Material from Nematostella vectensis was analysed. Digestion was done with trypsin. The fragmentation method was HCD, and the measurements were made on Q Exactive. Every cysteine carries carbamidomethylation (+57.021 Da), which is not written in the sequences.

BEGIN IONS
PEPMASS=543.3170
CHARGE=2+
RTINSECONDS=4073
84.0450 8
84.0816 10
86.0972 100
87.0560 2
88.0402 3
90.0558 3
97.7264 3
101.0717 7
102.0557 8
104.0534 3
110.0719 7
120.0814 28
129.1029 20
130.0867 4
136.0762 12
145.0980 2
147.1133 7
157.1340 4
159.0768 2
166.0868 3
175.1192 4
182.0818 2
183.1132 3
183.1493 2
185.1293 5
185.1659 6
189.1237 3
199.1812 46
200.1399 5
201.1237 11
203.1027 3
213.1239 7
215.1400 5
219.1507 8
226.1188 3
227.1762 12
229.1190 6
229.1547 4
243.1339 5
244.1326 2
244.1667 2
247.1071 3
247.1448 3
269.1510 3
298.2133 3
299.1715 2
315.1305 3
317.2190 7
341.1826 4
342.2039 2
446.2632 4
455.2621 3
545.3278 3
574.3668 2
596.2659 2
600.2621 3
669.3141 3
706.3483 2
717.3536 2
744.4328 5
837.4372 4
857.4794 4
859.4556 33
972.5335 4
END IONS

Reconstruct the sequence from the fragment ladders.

The precursor sits at m/z 543.3170 with charge 2+, so the neutral mass is 1084.619 Da.

y fragments, read from the C-terminus, starting with one water and one proton (19.018):
y1 147.1133: +128.0955 = K
y3 317.2190: +170.1057 = possibly A + V, or G + L/I (order not shown)
y4 446.2632: +129.0442 = E
y5 545.3278: +99.0646 = V
y7 744.4328: +199.1050 = possibly A + Q (order not shown)
y8 859.4556: +115.0228 = D
y9 972.5335: +113.0779 = L/I
Mass difference, last y ion to MH+: 113.09 = L/I

The b ladder begins at 1.007 (a proton) and is read from the N-terminus:
b2 227.1762: +226.1689 = perhaps L/I + L/I
b3 342.2039: +115.0277 = D

Result: LLD<199.1050>VE<170.1057>K, incomplete where a mass is shown. L stands for leucine or isoleucine, which have the same mass.

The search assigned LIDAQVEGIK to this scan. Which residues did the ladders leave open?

AQ accounts for the 199.1050 gap (calc. 199.096).
GI accounts for the 170.1057 gap (calc. 170.106).
Its calculated mass is 1084.613 Da, and the precursor gives 1084.619.

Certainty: 99%
Identified fragments:
y1	147.11
y3	317.22
y4	446.26
y5	545.33
y7	744.43
y8	859.46
y9	972.53
b2	227.18
b3	342.20
y1-18	129.10
y1-17	130.09
a2	199.18
internal ID-28	201.12
internal ID	229.12
internal AQV	299.17
internal DAQ	315.13
immonium E-18	84.05
immonium K-17	84.08
immonium L/I	86.10
immonium D	88.04
immonium Q	101.07
immonium E	102.06